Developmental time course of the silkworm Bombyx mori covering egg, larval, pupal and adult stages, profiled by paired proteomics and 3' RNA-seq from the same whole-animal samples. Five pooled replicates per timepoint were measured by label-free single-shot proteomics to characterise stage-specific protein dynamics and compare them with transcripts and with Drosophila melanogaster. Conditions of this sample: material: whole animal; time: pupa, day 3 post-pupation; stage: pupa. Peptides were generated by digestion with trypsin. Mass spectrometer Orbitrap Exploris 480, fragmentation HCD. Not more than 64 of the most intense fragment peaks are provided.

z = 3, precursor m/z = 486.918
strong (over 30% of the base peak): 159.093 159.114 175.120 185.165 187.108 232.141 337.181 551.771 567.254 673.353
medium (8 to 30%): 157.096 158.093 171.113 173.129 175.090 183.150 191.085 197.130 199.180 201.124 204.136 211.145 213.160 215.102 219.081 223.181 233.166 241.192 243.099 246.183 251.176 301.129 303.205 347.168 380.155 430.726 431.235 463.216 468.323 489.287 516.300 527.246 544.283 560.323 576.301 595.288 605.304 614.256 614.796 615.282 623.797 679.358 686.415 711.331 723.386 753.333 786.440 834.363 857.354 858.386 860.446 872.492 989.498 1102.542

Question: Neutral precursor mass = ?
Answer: That works out to 1457.732 Da: (m/z − 1.00728) × 3.

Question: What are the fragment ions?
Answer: 159.093 is immonium W, 185.165 is a2, 213.160 is b2, 246.183 is y2, 303.205 is y3, 430.726 is y7++, 489.287 is y4, 551.771 is y9++, 560.323 is y5, 595.288 is y10++, 614.796 is y11-H2O++, 615.282 is y11-NH3++, 623.797 is y11++, 723.386 is y6, 860.446 is y7, 989.498 is y8, 1102.542 is y9

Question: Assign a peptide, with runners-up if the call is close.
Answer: VIGSP[Oxidation]EHYAWGVK 0.90